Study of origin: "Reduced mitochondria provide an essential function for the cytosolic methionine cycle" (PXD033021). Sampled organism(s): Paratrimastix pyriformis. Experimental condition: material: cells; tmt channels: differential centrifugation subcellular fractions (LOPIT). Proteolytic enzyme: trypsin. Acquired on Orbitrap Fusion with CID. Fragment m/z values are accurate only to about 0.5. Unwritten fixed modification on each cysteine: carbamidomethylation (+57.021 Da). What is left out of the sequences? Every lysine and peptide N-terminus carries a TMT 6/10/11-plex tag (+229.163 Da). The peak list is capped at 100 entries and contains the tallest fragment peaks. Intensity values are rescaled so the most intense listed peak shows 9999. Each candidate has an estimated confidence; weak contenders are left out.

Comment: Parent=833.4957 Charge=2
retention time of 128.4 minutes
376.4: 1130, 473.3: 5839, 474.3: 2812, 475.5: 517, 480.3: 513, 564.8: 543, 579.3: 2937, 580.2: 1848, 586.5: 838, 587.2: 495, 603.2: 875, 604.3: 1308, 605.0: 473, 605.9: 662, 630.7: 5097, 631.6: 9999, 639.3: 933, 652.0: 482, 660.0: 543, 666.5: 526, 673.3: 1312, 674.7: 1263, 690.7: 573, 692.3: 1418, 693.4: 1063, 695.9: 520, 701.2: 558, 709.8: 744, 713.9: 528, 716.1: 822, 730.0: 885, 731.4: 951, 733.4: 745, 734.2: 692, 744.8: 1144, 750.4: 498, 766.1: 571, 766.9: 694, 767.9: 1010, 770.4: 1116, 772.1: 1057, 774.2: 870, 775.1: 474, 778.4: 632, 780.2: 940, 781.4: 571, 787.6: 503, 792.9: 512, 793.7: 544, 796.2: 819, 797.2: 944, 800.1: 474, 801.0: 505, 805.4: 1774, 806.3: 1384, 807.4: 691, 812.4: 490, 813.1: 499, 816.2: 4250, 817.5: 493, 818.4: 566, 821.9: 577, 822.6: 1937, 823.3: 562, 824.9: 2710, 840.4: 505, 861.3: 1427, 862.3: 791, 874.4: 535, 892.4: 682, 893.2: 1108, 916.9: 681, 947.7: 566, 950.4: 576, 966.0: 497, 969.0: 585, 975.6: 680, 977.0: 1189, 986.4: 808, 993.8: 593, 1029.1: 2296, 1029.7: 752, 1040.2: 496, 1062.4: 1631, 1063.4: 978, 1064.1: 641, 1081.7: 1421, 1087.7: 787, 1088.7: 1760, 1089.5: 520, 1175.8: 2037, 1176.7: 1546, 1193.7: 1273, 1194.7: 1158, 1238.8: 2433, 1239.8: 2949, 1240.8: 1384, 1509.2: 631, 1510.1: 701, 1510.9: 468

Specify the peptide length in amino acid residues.
Peptide length = 11 residues.

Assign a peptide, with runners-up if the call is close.
SFDLLSTSIPK
Certainty: 99%
Other candidates: nothing close

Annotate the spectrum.
- y_2, 473.3
- y_3, 586.5
- y_4, 673.3
- y_8, 1087.7
- b_3, 579.3
- b_4, 692.3
- b_5, 805.4
- b_6, 892.4
- b_9, 1193.7
- b_6-H2O, 874.4
- b_7-H2O, 975.6
- b_9+i, 1194.7

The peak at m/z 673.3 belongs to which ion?
m/z 673.3 is due to y_4, that is, the last 4 residues (SIPK), charge 1+.

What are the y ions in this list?
y2, y3, y4 and y8.